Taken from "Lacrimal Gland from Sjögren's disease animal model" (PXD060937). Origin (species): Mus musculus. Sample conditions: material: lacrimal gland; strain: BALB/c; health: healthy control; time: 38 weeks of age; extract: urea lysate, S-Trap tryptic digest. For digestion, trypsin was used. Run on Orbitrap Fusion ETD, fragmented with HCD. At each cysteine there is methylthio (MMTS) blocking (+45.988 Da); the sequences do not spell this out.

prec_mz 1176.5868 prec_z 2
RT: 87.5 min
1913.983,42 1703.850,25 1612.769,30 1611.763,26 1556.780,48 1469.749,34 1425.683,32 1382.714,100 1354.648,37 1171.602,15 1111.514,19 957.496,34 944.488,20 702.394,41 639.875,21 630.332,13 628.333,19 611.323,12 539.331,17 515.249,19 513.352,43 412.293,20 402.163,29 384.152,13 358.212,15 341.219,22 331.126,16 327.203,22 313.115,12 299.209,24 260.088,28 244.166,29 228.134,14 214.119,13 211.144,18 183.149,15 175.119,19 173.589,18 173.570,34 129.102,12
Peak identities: 244.166 y2 | 611.323 y5 | 1111.514 y9 | 1354.648 y12 | 1425.683 y13 | 1611.763 y14 | 628.333 b7 | 129.102 y1-18 | 1612.769 y14 M+1
Proposed sequence: LAGGSLELWAGSVEHSFGYFPK, probability 90%
Elemental formula: C111H158N26O31
Theoretical neutral mass: 2351.1586 Da
Error: +0.2 ppm
Bond coverage: 7 of 21
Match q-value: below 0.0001
Measured neutral mass: 2351.159 Da